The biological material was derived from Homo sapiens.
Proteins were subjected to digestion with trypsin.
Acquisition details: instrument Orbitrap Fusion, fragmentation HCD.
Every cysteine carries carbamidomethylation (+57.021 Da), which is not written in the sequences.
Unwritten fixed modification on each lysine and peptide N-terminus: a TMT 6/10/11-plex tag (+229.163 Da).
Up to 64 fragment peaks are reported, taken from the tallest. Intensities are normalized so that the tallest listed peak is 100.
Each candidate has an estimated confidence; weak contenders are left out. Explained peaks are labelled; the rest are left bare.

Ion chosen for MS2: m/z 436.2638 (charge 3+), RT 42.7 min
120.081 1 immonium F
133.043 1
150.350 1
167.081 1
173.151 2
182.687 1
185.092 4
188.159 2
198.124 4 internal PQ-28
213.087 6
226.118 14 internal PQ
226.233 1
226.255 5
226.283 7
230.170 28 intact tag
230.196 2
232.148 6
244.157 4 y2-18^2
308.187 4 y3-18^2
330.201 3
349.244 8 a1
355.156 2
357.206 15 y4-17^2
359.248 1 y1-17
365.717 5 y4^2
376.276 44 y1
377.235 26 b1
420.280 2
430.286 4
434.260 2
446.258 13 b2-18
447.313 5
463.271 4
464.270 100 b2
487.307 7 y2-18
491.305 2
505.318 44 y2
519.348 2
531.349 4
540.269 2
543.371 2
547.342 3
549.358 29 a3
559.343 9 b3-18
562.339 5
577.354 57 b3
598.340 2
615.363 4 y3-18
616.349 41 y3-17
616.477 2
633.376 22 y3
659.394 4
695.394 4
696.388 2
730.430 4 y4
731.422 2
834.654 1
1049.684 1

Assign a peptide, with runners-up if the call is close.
{"FSLPQEK": "secure, 99%"}

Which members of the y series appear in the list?
y1, y2, y3 and y4.

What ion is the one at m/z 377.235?
For m/z 377.235, the assignment is b1: the first residue (F), charge 1+.

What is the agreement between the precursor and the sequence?
Compared with the calculated m/z (436.2639), the error amounts to -0.2 ppm.